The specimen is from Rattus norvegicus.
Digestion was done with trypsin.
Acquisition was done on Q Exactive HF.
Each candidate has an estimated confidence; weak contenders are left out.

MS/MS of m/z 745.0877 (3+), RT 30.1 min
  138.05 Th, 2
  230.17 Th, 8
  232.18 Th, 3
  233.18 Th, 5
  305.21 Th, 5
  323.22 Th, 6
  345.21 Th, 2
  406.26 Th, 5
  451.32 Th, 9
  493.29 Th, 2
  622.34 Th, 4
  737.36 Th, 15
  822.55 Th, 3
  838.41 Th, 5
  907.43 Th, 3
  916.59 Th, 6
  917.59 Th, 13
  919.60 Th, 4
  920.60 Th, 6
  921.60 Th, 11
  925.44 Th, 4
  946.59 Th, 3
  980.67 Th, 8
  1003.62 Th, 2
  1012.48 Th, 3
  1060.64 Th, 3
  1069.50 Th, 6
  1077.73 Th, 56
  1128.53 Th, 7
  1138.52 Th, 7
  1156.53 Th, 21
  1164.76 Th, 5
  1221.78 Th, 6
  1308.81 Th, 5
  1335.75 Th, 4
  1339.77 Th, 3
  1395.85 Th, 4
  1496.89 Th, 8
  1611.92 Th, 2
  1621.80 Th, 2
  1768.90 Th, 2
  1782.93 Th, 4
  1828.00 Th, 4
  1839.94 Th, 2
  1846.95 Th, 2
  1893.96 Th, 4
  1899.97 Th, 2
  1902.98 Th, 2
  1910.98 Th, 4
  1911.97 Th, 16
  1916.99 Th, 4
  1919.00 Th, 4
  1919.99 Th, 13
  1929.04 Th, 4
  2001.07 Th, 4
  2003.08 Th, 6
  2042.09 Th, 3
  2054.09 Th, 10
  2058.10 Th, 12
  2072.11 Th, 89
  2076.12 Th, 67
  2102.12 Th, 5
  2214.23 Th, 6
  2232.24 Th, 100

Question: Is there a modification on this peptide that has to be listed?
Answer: Reportable modification: yes; a TMTpro tag on the N-terminus, a TMTpro tag on K12 and a TMTpro tag on K13.

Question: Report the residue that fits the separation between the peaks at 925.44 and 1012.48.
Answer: The spacing of 87.04 matches serine (S), whose residue mass is 87.03.

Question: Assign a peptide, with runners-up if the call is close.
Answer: (tmtpro)-TSEDTSSGSPPK(tmtpro)K(tmtpro)
Confidence in the match: very strong

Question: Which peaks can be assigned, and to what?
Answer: y_1 at 451.32, y_3 at 980.67, y_4 at 1077.73, y_5 at 1164.76, y_6 at 1221.78, y_7 at 1308.81, y_8 at 1395.85, y_9 at 1496.89, y_10 at 1611.92, y_12 at 1828.00, b_1 at 406.26, b_2 at 493.29, b_3 at 622.34, b_4 at 737.36, b_5 at 838.41, b_6 at 925.44, b_7 at 1012.48, b_8 at 1069.50, b_9 at 1156.53, b_12 at 1782.93, b_6-H2O at 907.43, b_9-H2O at 1138.52, a_9 at 1128.53, whole tag at 305.21